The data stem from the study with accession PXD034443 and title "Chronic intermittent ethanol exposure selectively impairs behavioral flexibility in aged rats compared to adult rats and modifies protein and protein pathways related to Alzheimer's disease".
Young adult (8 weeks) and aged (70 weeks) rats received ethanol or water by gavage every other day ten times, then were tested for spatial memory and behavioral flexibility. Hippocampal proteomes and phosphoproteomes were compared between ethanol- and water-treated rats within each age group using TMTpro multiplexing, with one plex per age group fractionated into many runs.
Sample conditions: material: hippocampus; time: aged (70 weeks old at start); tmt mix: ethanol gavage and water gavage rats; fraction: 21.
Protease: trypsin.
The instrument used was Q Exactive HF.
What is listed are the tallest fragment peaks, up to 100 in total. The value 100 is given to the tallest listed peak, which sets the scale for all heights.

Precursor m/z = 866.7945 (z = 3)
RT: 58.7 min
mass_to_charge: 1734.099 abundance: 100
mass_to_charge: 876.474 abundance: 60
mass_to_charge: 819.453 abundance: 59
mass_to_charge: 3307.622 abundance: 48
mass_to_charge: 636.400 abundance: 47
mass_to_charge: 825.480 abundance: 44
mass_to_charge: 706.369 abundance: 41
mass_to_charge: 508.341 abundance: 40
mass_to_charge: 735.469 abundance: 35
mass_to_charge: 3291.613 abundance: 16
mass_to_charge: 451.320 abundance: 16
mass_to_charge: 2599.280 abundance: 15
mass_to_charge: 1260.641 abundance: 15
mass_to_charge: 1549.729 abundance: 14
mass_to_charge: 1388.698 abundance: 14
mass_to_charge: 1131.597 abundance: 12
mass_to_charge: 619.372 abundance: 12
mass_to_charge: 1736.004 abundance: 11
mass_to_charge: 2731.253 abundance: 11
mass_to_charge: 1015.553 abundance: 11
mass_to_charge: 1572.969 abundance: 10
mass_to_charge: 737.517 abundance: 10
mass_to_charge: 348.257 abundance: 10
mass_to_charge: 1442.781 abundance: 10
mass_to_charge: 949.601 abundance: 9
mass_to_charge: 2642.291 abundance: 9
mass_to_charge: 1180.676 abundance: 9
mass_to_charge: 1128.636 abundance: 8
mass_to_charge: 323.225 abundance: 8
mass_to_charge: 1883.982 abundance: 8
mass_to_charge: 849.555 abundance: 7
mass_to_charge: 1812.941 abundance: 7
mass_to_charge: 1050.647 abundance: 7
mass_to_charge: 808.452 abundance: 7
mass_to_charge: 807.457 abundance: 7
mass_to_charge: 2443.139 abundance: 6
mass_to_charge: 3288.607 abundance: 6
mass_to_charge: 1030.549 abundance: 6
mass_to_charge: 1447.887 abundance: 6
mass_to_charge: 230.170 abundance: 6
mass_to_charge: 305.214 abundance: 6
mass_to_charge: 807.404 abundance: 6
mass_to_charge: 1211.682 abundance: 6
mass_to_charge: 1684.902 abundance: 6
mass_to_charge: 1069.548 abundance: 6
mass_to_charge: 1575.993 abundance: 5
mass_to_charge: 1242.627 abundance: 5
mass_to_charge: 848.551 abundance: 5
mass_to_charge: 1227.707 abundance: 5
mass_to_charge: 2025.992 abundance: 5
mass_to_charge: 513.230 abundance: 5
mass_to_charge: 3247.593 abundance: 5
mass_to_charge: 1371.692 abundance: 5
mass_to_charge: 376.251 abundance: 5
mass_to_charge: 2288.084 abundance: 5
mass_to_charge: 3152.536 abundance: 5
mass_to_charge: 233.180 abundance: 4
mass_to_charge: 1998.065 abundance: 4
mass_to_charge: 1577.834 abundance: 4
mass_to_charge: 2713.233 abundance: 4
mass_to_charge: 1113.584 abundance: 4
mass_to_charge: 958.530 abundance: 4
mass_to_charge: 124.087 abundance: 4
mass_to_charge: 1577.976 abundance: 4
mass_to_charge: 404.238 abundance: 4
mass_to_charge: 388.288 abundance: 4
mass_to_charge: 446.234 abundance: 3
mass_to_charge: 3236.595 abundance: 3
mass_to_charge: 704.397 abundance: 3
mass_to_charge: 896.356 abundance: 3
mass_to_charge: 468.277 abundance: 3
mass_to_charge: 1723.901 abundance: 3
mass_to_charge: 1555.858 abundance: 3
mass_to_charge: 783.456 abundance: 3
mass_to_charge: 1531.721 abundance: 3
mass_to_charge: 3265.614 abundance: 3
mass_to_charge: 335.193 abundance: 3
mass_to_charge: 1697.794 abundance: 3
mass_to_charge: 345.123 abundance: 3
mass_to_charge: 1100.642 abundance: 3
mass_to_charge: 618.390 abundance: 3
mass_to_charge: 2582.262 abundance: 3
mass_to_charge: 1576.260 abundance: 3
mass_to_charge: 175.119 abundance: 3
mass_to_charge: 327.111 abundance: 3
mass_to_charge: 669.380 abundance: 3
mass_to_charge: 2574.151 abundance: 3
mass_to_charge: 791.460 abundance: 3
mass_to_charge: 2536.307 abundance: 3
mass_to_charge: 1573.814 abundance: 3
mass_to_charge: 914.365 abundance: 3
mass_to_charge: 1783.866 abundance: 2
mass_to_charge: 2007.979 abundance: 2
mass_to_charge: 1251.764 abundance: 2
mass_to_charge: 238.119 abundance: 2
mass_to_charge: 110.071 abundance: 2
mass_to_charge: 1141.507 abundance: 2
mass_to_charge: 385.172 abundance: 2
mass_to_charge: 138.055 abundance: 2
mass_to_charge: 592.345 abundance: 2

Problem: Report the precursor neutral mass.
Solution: M = (m/z − 1.00728) × 3 = 2597.362 Da.

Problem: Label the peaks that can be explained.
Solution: b7 876.474, b6 819.453, y3 636.400, b5 706.369, y2 508.341, y4 735.469, y1 451.320, b11 1260.641, b12 1388.698, b10 1131.597, y3-NH3 619.372, a1 348.257, y6 949.601, y7 1050.647, b9 1030.549, tag ion 305.214, b11-H2O 1242.627, y5 848.551, internal PGTEQ 513.230, b1 376.251, b10-H2O 1113.584, y3-H2O 618.390, a6 791.460, internal PGTE 385.172

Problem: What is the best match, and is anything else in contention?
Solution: (tmtpro)-ASGADIGPGTEQC(cam)TTLVQGK(tmtpro) (prob. 0.99)

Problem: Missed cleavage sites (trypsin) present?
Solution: Zero missed sites.

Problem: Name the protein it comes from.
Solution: Adhesion G protein-coupled receptor B1 (Adgrb1, C0HL12), residues 31 to 50.

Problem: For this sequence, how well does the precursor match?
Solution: The m/z should be 866.7945 in theory, so the error is 0.0 ppm.